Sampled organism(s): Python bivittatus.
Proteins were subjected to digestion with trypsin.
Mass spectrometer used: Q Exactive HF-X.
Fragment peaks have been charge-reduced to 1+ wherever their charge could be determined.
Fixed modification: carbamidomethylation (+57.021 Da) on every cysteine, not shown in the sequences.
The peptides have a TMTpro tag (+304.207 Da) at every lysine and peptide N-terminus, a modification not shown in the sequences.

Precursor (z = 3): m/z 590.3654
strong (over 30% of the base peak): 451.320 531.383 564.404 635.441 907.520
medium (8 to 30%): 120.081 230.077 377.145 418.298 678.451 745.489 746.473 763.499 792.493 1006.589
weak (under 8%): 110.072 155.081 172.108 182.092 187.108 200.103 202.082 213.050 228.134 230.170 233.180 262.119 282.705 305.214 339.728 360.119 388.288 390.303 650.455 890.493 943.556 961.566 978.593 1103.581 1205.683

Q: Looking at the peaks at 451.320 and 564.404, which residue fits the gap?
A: The separation is 113.084, consistent with leucine or isoleucine (L/I) at residue mass 113.084.

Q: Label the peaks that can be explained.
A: 451.320 is y1 | 564.404 is y2 | 282.705 is y2(2+) | 635.441 is y3 | 763.499 is y4 | 418.298 is b1 | 531.383 is b2 | 678.451 is b3 | 792.493 is b4 | 907.520 is b5 | 1006.589 is b6 | 1205.683 is b8 | 745.489 is y4-H2O | 746.473 is y4-NH3 | 890.493 is b5-NH3 | 390.303 is a1 | 650.455 is a3 | 978.593 is a6 | 172.108 is QA-CO internal | 200.103 is QA internal | 202.082 is ND-CO internal | 228.134 is VQ internal | 230.077 is ND internal | 262.119 is FN internal | 377.145 is FND internal | 120.081 is F immonium | 305.214 is cleaved tag

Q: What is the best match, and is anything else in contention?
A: LLFNDVQALK (0.99)

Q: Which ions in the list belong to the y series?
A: y1, y2, y3 and y4.

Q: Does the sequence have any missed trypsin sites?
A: None were missed.